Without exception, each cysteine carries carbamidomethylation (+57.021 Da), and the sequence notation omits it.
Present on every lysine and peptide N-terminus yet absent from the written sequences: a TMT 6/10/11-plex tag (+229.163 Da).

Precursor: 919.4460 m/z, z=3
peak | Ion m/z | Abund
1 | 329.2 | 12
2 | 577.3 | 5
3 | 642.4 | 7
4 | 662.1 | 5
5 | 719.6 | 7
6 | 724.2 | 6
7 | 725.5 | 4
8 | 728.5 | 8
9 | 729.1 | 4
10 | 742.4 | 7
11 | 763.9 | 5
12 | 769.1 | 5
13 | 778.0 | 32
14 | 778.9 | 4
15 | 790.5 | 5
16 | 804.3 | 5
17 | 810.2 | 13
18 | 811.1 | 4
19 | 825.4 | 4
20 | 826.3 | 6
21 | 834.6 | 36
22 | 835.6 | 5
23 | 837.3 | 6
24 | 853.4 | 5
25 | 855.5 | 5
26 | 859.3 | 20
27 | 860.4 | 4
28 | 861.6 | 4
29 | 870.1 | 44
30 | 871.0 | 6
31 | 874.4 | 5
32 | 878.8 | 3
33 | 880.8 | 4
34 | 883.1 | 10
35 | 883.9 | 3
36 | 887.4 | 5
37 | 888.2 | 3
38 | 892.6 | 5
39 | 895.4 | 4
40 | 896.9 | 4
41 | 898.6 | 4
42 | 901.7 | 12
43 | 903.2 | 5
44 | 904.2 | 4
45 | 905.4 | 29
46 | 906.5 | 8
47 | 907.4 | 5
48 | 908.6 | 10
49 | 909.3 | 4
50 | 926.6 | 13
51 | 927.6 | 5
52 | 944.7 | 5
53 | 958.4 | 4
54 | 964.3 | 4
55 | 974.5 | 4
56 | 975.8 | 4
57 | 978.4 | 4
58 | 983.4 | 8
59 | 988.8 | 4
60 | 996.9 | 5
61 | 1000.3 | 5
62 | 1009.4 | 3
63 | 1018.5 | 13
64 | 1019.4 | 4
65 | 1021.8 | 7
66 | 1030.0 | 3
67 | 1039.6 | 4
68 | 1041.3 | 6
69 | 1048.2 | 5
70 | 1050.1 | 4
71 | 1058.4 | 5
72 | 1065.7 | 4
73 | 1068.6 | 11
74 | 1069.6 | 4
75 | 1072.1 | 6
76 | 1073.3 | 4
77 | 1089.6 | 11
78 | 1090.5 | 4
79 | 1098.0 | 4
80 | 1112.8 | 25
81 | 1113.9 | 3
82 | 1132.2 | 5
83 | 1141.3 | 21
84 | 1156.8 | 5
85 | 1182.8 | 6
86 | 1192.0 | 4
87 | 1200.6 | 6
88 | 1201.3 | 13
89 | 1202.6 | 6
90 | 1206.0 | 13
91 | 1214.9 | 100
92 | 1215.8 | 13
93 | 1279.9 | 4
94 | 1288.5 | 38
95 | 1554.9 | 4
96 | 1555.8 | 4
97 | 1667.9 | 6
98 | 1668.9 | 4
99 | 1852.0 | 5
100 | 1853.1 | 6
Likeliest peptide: QVGDLYYNTGDVLALDQEGFFY
Probability: 90%
Molecular formula: C125[13C]4H183N26[15N]O40
Bond coverage: 11 of 21
Protein match: Long-chain fatty acid transport protein 5 (Slc27a5, Q9ES38)
Stretches of unproven order: Q1-L5, N8-V12, Q17-E18
Ions assigned: 329.2: y2, 742.4: b5, 778.0: b12(2+), 790.5: y6, 834.6: b13(2+), 870.1: b14(2+), 887.4: y7-H2O, 888.2: y7-H2O iso1, 905.4: y7 or b6, 926.6: b15(2+), 1018.5: y8, 1019.4: y8 iso1, 1068.6: b7, 1069.6: b7 iso1, 1089.6: y9, 1090.5: y9 iso1, 1112.8: b18(2+), 1141.3: b19(2+), 1202.6: y10, 1206.0: b20-H2O(2+) or b20-NH3(2+), 1214.9: b20(2+), 1288.5: b21(2+), 1554.9: b12, 1555.8: b12 iso1, 1667.9: b13, 1668.9: b13 iso1, 1852.0: b15, 1853.1: b15 iso1

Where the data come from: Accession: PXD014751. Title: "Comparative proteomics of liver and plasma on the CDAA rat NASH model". The sample analysed here came from Rattus norvegicus. Recorded for this sample: strain: Han Wistar (RjHan:WI); time: 12 weeks on diet; diet: CDAA and CSAA animals mixed in one TMT plex. The peptides result from digestion with trypsin. Measured on Orbitrap Fusion Lumos (CID). Fragment masses are of low resolution, good to about 0.5 m/z.